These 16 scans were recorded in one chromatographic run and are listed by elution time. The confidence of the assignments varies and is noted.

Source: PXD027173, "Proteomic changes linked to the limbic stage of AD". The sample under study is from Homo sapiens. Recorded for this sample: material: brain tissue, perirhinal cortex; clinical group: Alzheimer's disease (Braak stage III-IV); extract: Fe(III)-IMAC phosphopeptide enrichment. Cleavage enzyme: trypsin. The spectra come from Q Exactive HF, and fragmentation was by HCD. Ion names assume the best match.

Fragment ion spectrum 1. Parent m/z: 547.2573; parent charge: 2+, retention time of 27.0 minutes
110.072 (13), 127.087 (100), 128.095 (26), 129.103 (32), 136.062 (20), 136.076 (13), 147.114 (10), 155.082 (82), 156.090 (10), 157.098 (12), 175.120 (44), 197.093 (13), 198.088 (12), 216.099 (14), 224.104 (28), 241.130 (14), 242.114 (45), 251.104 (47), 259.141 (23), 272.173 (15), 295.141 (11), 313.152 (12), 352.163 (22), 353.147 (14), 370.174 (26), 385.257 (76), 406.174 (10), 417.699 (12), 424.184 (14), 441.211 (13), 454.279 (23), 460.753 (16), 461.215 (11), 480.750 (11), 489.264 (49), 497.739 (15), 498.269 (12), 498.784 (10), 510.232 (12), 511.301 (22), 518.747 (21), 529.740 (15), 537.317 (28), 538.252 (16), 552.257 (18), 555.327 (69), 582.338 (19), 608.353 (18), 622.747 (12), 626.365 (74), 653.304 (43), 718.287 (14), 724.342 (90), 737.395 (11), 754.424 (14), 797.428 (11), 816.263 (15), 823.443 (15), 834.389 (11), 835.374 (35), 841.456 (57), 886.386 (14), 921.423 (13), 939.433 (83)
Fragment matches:
y1: 175.120
y3: 385.257
y4: 552.257
y5: 653.304
y6: 724.342
y8: 939.433
y9²⁺: 518.747
b2: 155.082
b3: 242.114
b4: 370.174
b5: 441.211
y4-H3PO4: 454.279
y5-H3PO4: 555.327
y6-H3PO4: 626.365
y7-H3PO4: 754.424
y7-H2O: 834.389
y7-NH3: 835.374
y7-H2O²⁺: 417.699
y8-H3PO4: 841.456
y8-H2O: 921.423
y8-H2O²⁺: 461.215
y9-NH3²⁺: 510.232
b3-H2O: 224.104
b4-H2O: 352.163
b4-NH3: 353.147
b5-NH3: 424.184
a2: 127.087
precursor-H3PO4²⁺: 498.269
precursor-H2O²⁺: 538.252
internal SQ-H2O: 198.088
internal SQ: 216.099
internal PSQ-H2O: 295.141
internal PSQ: 313.152
Suggested sequence: GPSQATS[+79.9663]PIR (confident, 99%)
Formula: C42H73N14O18P; Theoretical neutral mass: 1092.4965 Da; Mass error: +3.3 ppm; Backbone bonds with an ion: 8 of 9; Neutral mass: 1092.500 Da

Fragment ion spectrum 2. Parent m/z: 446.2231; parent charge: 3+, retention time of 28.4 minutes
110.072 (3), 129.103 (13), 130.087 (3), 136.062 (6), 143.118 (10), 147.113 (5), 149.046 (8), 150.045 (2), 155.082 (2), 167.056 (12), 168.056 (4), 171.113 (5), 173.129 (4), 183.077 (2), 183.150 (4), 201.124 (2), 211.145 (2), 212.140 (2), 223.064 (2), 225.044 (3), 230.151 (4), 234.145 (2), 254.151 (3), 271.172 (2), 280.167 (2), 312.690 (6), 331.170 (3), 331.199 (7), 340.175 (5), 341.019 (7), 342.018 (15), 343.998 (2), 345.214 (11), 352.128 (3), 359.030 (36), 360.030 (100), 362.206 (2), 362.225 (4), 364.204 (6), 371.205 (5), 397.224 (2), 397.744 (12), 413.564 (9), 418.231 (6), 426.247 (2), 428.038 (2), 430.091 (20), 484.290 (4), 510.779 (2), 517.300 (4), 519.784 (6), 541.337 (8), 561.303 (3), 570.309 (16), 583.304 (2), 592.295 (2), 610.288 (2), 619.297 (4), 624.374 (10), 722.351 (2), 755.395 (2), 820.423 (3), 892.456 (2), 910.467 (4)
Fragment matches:
y1: 147.113
y3: 371.205
y4: 484.290
y10²⁺: 619.297
b2: 201.124
y1-H2O: 129.103
y1-NH3: 130.087
y8-H3PO4: 910.467
y9-H3PO4²⁺: 519.784
y10-H3PO4²⁺: 570.309
y10-H2O²⁺: 610.288
b7-H3PO4: 755.395
a2: 173.129
precursor-H3PO4³⁺: 413.564
immonium H: 110.072
Suggested sequence: VTKEDS[+79.9663]LLSHK (confident, 98%)
Formula: C54H94N15O22P; Theoretical neutral mass: 1335.6435 Da; Mass error: +2.9 ppm; Backbone bonds with an ion: 5 of 10; Neutral mass: 1335.647 Da

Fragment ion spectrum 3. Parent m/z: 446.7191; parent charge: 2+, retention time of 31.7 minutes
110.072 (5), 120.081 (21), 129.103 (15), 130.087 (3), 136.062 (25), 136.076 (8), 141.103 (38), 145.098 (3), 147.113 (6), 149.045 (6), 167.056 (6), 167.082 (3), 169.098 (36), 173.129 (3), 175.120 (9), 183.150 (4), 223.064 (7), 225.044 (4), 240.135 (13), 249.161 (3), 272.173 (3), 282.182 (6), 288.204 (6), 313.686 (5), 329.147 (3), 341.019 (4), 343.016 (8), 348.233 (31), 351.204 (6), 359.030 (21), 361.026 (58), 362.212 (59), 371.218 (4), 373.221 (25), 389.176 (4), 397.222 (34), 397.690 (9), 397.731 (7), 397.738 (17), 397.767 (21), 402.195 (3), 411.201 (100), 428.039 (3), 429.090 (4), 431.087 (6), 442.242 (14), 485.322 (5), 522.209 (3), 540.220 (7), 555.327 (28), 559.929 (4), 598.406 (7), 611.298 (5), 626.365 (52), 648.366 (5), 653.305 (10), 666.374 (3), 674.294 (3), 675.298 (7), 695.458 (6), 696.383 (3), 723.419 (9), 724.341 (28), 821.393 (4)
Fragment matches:
y1: 175.120
y3: 373.221
y4: 540.220
y5: 653.305
y6: 724.341
y7: 821.393
y7²⁺: 411.201
b2: 169.098
b3: 240.135
y4-H3PO4: 442.242
y4-H2O: 522.209
y5-H3PO4: 555.327
y6-H3PO4: 626.365
y6-H3PO4²⁺: 313.686
y7-H3PO4: 723.419
y7-H3PO4²⁺: 362.212
y7-H2O²⁺: 402.195
a2: 141.103
precursor-H3PO4²⁺: 397.731
internal PAL: 282.182
Suggested sequence: APALS[+79.9663]PTR (fairly confident, 90%)
Formula: C35H62N11O14P; Theoretical neutral mass: 891.4215 Da; Mass error: +2.4 ppm; Backbone bonds with an ion: 6 of 7; Neutral mass: 891.424 Da

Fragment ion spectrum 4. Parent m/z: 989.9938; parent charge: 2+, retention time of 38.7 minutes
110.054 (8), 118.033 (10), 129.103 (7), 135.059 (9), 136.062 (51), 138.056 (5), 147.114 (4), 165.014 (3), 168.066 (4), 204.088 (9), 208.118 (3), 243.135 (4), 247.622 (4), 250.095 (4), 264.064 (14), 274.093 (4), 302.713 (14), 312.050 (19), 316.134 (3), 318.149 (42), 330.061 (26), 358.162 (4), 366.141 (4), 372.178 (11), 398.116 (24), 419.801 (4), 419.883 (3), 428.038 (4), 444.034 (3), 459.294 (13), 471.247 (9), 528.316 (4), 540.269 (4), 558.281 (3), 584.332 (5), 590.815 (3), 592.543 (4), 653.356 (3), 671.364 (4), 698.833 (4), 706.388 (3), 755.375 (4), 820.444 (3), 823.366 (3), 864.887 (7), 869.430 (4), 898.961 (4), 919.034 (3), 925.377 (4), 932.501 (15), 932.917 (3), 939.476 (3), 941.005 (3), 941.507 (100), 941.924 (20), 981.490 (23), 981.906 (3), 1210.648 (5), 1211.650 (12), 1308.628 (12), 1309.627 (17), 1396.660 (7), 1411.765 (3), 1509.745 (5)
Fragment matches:
y1: 147.114
y4: 459.294
y12: 1308.628
b2: 243.135
b3: 372.178
b4: 471.247
b5: 584.332
b6: 671.364
y1-H2O: 129.103
y5-H3PO4: 528.316
y12-H3PO4: 1210.648
b6-H2O: 653.356
precursor-H3PO4²⁺: 941.005
precursor-NH3²⁺: 981.490
y12 isotope: 1309.627
Suggested sequence: IEEVLSPEGSPSKS[+79.9663]PSKK (leaning, 80%)
Neutral mass: 1977.973 Da

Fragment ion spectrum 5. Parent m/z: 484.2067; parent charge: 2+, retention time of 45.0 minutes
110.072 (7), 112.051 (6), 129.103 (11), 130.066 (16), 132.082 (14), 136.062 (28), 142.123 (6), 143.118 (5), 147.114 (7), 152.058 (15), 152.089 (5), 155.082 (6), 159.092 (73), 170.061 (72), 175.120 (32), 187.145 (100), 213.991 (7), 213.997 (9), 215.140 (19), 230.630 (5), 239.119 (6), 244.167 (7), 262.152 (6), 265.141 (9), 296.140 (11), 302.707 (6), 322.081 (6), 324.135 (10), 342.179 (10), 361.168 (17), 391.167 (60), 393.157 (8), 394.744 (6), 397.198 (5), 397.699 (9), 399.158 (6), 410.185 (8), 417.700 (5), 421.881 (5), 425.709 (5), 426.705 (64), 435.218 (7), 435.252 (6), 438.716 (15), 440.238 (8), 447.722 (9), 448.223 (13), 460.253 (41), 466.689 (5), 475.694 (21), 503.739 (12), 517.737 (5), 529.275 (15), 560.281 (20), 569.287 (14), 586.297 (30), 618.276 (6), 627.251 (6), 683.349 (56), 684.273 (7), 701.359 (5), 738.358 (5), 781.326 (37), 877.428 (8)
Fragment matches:
y1: 175.120
y2: 262.152
y4: 460.253
y4²⁺: 230.630
y5: 627.251
y6: 684.273
y7: 781.326
y7²⁺: 391.167
y5-H3PO4: 529.275
y5-H3PO4²⁺: 265.141
y6-H3PO4: 586.297
y7-H3PO4: 683.349
y7-H3PO4²⁺: 342.179
b4-H3PO4: 410.185
precursor-H3PO4²⁺: 435.218
precursor-NH3²⁺: 475.694
internal PGS[+79.9663]: 322.081
immonium W: 159.092
Suggested sequence: WPGS[+79.9663]PTSR (confident, 99%)
Formula: C39H59N12O15P; Theoretical neutral mass: 966.3960 Da; Mass error: +2.9 ppm; Backbone bonds with an ion: 6 of 7; Neutral mass: 966.399 Da

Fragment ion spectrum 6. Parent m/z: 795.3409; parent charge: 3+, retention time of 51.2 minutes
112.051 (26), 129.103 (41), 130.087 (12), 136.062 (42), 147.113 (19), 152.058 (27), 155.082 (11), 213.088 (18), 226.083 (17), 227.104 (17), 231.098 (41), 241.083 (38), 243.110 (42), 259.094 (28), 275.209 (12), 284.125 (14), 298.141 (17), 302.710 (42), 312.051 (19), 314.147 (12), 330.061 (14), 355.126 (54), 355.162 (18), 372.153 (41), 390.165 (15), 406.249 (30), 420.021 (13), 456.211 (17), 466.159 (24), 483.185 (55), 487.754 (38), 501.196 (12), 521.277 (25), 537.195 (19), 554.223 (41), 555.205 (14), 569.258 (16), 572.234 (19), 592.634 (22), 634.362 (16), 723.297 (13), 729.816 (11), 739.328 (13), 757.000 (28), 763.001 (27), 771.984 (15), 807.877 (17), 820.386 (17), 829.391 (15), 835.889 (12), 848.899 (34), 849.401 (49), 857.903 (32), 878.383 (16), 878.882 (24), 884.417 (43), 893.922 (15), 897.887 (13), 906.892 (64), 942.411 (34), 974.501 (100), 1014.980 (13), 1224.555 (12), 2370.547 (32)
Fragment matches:
y1: 147.113
y2: 275.209
y3: 406.249
y4: 521.277
y5: 634.362
y8: 974.501
y8²⁺: 487.754
y12²⁺: 729.816
y15²⁺: 878.383
y16²⁺: 906.892
y17²⁺: 942.411
b2: 259.094
b4: 501.196
b5: 572.234
y1-H2O: 129.103
y1-NH3: 130.087
y15-H3PO4²⁺: 829.391
y16-H3PO4²⁺: 857.903
y16-H2O²⁺: 897.887
b2-H2O: 241.083
b3-H2O: 355.126
b4-H2O: 483.185
b5-H2O: 554.223
b5-NH3: 555.205
a2: 231.098
internal GP: 155.082
internal DP: 213.088
internal PE: 227.104
internal NQ: 243.110
internal GPE: 284.125
internal PEA: 298.141
internal NQA: 314.147
internal AGPE: 355.162
internal ENQ: 372.153
internal PQDLD: 569.258
y15²⁺ isotope: 878.882
Suggested sequence: EENQAGPEATTS[+79.9663]DPQDLDMKK (tentative, 40%); or EENQAGPEAT[+79.9663]TSDPQDLDMKK (doubtful, 35%); or EENQAGPEATT[+79.9663]SDPQDLDMKK (doubtful, 25%)
Neutral mass: 2383.001 Da

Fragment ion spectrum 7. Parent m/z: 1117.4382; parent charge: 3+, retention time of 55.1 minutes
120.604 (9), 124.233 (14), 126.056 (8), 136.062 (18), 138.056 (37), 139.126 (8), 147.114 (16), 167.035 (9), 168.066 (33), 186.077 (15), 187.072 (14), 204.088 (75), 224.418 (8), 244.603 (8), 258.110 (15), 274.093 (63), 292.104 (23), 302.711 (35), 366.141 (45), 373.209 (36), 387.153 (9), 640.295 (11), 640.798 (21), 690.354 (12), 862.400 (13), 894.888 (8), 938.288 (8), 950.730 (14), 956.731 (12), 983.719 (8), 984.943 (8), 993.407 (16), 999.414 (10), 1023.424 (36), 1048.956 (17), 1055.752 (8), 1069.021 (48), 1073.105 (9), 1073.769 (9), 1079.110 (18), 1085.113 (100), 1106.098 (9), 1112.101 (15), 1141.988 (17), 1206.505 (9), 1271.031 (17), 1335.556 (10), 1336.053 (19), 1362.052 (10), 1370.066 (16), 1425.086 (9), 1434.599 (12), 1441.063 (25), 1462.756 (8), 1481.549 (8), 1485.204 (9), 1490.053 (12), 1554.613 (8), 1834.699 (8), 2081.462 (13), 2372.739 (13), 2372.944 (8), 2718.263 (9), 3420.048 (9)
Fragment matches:
y1: 147.114
y3: 373.209
y10²⁺: 640.295
b2: 187.072
b3: 258.110
b4: 387.153
Suggested sequence: GEAEQS[+79.9663]EEEADEEDKAEDAREEEYEPEK (tentative, 55%)
Neutral mass: 3349.293 Da

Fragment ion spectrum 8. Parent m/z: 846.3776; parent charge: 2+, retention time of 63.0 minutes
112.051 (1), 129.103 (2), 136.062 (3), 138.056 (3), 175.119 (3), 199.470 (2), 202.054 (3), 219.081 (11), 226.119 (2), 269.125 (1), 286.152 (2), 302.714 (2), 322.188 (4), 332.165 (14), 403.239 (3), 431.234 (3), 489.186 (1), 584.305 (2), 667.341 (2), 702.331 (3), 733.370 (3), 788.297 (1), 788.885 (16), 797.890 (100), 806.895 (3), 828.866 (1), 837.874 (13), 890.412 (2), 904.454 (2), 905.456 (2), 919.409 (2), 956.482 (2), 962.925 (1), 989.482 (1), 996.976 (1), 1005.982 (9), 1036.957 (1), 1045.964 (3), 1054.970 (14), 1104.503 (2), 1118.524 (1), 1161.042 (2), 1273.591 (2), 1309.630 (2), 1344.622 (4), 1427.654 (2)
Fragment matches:
y1: 175.119
y2: 322.188
y3: 489.186
y6: 788.297
b2: 286.152
b8: 904.454
b2-NH3: 269.125
b8 isotope: 905.456
Suggested sequence: ERPSSAIYPSDS[+79.9663]FR (fairly confident, 85%); or ERPSSAIYPS[+79.9663]DSFR (doubtful, 5%)
Formula: C70H107N20O27P; Theoretical neutral mass: 1690.7352 Da; Mass error: +3.2 ppm; Backbone bonds with an ion: 5 of 13; Neutral mass: 1690.741 Da

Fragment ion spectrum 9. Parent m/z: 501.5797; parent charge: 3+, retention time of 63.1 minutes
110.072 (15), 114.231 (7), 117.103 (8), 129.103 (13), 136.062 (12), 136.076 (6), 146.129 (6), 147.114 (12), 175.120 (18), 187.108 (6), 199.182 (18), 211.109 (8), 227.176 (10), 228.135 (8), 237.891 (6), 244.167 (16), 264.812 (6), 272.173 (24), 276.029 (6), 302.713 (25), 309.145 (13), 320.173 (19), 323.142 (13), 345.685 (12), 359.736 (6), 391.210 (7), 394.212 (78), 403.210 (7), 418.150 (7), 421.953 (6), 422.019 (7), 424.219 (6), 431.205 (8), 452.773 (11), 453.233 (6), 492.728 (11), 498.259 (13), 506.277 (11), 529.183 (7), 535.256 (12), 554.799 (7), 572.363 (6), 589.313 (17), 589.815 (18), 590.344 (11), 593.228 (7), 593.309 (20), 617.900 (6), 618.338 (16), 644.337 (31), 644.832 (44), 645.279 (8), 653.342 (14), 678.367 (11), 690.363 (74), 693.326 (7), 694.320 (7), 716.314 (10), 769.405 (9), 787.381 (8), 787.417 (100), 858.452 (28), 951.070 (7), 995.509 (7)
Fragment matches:
y1: 175.120
y4: 506.277
y5: 593.309
y6: 690.363
y6²⁺: 345.685
y7: 787.417
y7²⁺: 394.212
y8: 858.452
y9: 995.509
y9²⁺: 498.259
y10²⁺: 554.799
b2: 228.135
b5: 645.279
b5²⁺: 323.142
b6: 716.314
y7-H2O: 769.405
y11-H3PO4²⁺: 589.313
y12-H3PO4²⁺: 653.342
y12-H2O²⁺: 693.326
b2-NH3: 211.109
b6-H3PO4: 618.338
internal HAPP: 403.210
internal S[+79.9663]LH: 418.150
immonium H: 110.072
y11-H3PO4²⁺ isotope: 589.815
Suggested sequence: VQS[+79.9663]LHAPPSSMIR (confident, 99%)
Formula: C61H104N19O21PS; Theoretical neutral mass: 1501.7112 Da; Mass error: +4.0 ppm; Backbone bonds with an ion: 9 of 12; Neutral mass: 1501.717 Da

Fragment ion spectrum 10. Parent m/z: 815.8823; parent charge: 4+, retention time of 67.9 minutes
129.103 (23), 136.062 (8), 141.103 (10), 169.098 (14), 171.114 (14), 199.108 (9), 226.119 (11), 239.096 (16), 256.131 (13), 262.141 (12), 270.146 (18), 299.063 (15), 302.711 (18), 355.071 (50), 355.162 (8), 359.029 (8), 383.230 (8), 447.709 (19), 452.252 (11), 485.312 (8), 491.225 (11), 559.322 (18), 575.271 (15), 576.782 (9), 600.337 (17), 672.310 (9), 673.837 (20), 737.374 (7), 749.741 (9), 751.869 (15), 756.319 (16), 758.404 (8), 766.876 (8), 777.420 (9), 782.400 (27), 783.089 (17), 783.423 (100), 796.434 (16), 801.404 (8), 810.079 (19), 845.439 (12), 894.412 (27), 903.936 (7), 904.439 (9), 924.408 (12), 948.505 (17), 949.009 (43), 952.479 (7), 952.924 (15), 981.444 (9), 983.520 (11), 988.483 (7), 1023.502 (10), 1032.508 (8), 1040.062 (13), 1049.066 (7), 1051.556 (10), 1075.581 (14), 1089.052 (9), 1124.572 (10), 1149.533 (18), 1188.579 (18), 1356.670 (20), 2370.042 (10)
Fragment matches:
y5: 559.322
y8: 894.412
y8²⁺: 447.709
y9: 981.444
y9²⁺: 491.225
y11: 1149.533
y11²⁺: 575.271
y18²⁺: 952.924
b5: 485.312
b6: 600.337
b12: 1188.579
b14: 1356.670
y8-H3PO4: 796.434
y11-H3PO4: 1051.556
y18-H3PO4²⁺: 903.936
b3-NH3: 270.146
internal SPA: 256.131
internal PQE: 355.162
y18-H3PO4²⁺ isotope: 904.439
Suggested sequence: KASVVDPSTESSPAPQEGSEQPASPAS[+79.9663]PLSSR (fairly confident, 90%)
Formula: C132H215N38O56P; Theoretical neutral mass: 3259.4882 Da; Mass error: +3.7 ppm; Backbone bonds with an ion: 8 of 31; Neutral mass: 3259.500 Da

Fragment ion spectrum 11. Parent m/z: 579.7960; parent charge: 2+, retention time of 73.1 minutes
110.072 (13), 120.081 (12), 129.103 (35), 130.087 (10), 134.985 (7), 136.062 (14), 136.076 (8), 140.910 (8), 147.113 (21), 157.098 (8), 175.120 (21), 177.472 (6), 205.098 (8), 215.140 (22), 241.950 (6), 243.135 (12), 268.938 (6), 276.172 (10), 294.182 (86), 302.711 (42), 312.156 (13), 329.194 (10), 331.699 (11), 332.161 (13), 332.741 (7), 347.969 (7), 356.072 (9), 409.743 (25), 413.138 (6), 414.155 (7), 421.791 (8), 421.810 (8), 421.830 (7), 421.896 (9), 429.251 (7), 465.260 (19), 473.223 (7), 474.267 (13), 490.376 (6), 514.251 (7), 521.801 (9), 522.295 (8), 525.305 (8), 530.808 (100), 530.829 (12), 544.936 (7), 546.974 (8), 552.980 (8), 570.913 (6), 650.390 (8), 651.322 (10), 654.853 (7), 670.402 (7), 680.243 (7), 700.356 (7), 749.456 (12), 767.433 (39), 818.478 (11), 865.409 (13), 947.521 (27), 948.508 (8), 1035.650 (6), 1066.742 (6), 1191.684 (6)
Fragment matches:
y1: 147.113
y2: 294.182
y4: 522.295
y5: 650.390
y6: 749.456
b2: 243.135
b7: 865.409
y1-H2O: 129.103
y1-NH3: 130.087
y2-H2O: 276.172
y7-H3PO4: 818.478
y7-H3PO4²⁺: 409.743
y8-H3PO4: 947.521
y8-H3PO4²⁺: 474.267
y8-H2O²⁺: 514.251
b3-H3PO4: 312.156
b7-H3PO4: 767.433
a2: 215.140
precursor-H3PO4²⁺: 530.808
immonium F: 120.081
Suggested sequence: IES[+79.9663]VKLDFK (confident, 99%)
Formula: C50H84N11O18P; Theoretical neutral mass: 1157.5733 Da; Mass error: +3.5 ppm; Backbone bonds with an ion: 6 of 8; Neutral mass: 1157.577 Da

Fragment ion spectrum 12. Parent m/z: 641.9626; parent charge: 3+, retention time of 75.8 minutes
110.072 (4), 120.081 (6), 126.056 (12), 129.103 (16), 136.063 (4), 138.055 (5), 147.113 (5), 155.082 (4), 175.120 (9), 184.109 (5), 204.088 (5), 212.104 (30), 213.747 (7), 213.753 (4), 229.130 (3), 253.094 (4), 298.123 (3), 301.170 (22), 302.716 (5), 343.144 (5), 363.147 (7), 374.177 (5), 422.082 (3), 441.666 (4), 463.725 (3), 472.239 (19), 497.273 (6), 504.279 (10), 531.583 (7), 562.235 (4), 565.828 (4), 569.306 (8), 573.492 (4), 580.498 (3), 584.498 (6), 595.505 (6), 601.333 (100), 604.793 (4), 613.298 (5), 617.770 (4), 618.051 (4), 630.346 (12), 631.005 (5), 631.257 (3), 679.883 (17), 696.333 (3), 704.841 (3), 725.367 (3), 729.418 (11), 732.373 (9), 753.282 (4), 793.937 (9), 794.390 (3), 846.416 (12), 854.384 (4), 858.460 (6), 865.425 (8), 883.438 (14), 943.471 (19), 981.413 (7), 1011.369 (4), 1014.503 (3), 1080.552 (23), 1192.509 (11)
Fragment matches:
y1: 175.120
y4: 504.279
y5: 601.333
y5²⁺: 301.170
y6: 732.373
y7: 846.416
y8: 943.471
y8²⁺: 472.239
y9: 1014.503
b9: 981.413
b11: 1192.509
y8-NH3²⁺: 463.725
b5-H3PO4: 497.273
b7-H3PO4: 725.367
b9-H3PO4: 883.438
internal PN-CO: 184.109
internal PN: 212.104
internal PNM: 343.144
Suggested sequence: AKEVS[+79.9663]PMSAPNMPSIER (fairly confident, 95%)
Formula: C77H131N22O29PS2; Theoretical neutral mass: 1922.8631 Da; Mass error: +1.5 ppm; Backbone bonds with an ion: 7 of 16; Neutral mass: 1922.866 Da

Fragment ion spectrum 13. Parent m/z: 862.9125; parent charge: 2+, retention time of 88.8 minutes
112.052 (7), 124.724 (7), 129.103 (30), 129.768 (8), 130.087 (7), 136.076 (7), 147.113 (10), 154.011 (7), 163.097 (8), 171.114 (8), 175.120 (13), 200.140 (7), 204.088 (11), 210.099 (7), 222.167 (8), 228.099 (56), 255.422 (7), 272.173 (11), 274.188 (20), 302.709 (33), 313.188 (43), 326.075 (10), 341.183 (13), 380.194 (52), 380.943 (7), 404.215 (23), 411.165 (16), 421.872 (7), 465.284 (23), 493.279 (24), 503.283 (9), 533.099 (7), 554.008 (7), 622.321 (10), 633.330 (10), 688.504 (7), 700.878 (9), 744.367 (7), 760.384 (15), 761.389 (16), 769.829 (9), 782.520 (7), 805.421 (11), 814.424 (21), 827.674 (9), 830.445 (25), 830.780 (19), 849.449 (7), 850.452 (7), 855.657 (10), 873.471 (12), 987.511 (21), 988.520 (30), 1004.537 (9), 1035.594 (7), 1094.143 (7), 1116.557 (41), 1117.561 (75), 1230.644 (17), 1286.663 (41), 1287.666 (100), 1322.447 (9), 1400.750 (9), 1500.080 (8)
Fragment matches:
y1: 147.113
y3: 404.215
y4: 503.283
y6: 760.384
y7: 873.471
y8: 987.511
y9: 1116.557
y11: 1286.663
b3: 326.075
y1-H2O: 129.103
y1-NH3: 130.087
b3-H3PO4: 228.099
b4-H3PO4: 341.183
Suggested sequence: S[+79.9663]SAIGIENIQEVQEK (leaning, 65%); or SS[+79.9663]AIGIENIQEVQEK (doubtful, 35%)
Neutral mass: 1723.810 Da

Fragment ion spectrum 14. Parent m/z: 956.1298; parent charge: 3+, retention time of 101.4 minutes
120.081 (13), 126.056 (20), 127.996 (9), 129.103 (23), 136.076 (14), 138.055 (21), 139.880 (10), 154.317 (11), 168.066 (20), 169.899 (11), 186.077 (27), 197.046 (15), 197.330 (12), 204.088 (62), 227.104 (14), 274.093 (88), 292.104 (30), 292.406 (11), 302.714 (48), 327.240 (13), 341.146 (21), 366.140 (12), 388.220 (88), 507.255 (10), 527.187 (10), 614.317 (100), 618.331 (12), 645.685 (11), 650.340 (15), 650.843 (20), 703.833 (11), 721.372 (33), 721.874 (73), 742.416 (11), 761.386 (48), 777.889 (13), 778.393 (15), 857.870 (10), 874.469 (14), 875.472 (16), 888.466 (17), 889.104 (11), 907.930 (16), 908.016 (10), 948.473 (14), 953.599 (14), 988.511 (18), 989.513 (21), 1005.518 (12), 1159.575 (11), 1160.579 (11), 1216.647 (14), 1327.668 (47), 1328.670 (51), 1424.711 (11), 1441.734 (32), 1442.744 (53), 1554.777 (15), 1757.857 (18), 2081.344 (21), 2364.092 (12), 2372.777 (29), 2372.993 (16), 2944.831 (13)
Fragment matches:
y4: 388.220
y6: 614.317
y7: 761.386
y8: 874.469
y9: 988.511
y13: 1441.734
y13²⁺: 721.372
b3: 327.240
b6: 618.331
b13: 1159.575
y1-H2O: 129.103
b11-H2O²⁺: 507.255
b15-H3PO4: 1327.668
internal PEN: 341.146
immonium F: 120.081
y9 isotope: 989.513
b13 isotope: 1160.579
b15-H3PO4 isotope: 1328.670
y13 isotope: 1442.744
Suggested sequence: KVVGSM[+15.9949]PTAGSAGS[+79.9663]VPENLNLFPEPGSK (tentative, 45%); or KVVGSM[+15.9949]PTAGS[+79.9663]AGSVPENLNLFPEPGSK (doubtful, 20%); or KVVGSM[+15.9949]PT[+79.9663]AGSAGSVPENLNLFPEPGSK (doubtful, 20%)
Neutral mass: 2865.368 Da

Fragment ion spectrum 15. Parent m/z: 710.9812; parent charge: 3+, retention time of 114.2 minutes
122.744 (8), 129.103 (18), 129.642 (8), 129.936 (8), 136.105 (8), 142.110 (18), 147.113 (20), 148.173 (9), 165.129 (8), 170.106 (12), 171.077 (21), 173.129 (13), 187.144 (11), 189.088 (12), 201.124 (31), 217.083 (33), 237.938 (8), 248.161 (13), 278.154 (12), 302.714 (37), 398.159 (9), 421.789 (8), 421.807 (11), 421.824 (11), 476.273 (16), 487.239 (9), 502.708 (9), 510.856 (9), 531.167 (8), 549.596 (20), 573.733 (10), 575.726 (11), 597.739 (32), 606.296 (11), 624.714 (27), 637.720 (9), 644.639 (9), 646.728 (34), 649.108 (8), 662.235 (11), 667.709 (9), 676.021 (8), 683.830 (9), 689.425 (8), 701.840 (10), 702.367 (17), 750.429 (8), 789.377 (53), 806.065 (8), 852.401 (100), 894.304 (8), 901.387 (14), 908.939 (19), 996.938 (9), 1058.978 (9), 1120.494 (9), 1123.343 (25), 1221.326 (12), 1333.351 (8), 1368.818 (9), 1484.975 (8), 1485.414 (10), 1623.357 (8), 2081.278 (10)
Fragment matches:
y1: 147.113
y2: 278.154
y12²⁺: 683.830
y14²⁺: 789.377
y16²⁺: 901.387
b2: 217.083
y1-H2O: 129.103
y16-H3PO4²⁺: 852.401
y17-H3PO4²⁺: 908.939
a2: 189.088
Suggested sequence: TDLGS[+79.9663]PNSFSHMSEGILMK (fairly confident, 90%)
Formula: C87H140N23O33PS2; Theoretical neutral mass: 2129.9163 Da; Mass error: +2.6 ppm; Backbone bonds with an ion: 6 of 18; Neutral mass: 2129.922 Da

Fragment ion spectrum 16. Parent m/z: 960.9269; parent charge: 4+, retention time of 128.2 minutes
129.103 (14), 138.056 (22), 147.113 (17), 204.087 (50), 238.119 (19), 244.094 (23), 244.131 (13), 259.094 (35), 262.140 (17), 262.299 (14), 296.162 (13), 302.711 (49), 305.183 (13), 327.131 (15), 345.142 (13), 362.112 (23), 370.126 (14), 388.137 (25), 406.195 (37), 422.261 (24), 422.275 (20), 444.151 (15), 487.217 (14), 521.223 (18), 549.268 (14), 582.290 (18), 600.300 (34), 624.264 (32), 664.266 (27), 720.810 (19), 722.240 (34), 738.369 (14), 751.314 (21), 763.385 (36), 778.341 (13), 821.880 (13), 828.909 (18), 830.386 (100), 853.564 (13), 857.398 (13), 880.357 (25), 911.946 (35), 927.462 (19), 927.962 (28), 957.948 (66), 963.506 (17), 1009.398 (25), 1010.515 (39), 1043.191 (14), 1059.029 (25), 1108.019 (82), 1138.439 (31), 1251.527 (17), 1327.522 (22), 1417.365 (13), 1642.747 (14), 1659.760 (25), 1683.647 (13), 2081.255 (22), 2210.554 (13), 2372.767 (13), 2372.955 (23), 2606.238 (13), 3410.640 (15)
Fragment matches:
y1: 147.113
y2: 262.140
y4: 406.195
y5: 521.223
y7: 751.314
y8: 880.357
y9: 1009.398
y10: 1138.439
y11: 1251.527
y15: 1659.760
y15²⁺: 830.386
y18²⁺: 957.948
b7: 722.240
b13: 1327.522
y1-H2O: 129.103
y2-H2O: 244.131
y15-NH3: 1642.747
y15-NH3²⁺: 821.880
y16-NH3²⁺: 857.398
b7-H3PO4: 624.264
b9-H3PO4: 778.341
internal PPT: 296.162
internal EEE-H2O: 370.126
internal EEE: 388.137
internal PPPQE: 549.268
Suggested sequence: EGES[+79.9663]PAAGPPPQELVEEEPSAPPTLLEEETEDGSDK (fairly confident, 90%)
Formula: C159H247N38O70P; Theoretical neutral mass: 3839.6674 Da; Mass error: +2.9 ppm; Backbone bonds with an ion: 13 of 35; Neutral mass: 3839.678 Da